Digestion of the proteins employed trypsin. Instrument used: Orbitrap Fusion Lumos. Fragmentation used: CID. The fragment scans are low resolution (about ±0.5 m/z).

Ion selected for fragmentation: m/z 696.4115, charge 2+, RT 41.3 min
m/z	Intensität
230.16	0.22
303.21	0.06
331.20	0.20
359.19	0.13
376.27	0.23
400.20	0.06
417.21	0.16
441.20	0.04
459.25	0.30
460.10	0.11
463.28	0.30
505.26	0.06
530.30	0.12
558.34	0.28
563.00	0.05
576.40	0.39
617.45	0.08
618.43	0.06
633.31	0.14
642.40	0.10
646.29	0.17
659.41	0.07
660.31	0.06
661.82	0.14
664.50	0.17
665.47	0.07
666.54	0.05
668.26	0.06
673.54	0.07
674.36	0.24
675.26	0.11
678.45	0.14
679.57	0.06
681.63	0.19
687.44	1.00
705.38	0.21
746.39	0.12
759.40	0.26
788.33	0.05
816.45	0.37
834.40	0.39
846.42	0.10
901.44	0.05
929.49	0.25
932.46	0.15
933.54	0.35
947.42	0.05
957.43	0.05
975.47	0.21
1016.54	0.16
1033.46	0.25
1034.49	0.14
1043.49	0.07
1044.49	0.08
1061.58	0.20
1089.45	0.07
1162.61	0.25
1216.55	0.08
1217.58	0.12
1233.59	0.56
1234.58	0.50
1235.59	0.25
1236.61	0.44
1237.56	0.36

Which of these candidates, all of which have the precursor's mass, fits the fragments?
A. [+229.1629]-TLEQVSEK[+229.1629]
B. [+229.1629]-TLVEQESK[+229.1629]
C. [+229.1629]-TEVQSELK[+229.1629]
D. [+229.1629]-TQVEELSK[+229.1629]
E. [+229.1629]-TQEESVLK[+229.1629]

D

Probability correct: 99%
Annotation: y1 +K[+229.1629] = 376.27, y2 +S = 463.28, y3 +L = 576.40, y4 +E = 705.38, y5 +E = 834.40, y6 +V = 933.54, y7 +Q = 1061.58, b1 +[+229.1629]-T = 331.20, b2 +Q = 459.25, b3 +V = 558.34, b5 +EE = 816.45, b6 +L = 929.49, b7 +S = 1016.54, y1-NH3 = 359.19, y7-H2O = 1043.49, b2-H2O = 441.20, a1 = 303.21, a3 = 530.30, a4 = 659.41, a5 = 788.33, a6 = 901.44, precursor-H2O^2 = 687.44, b2+i = 460.10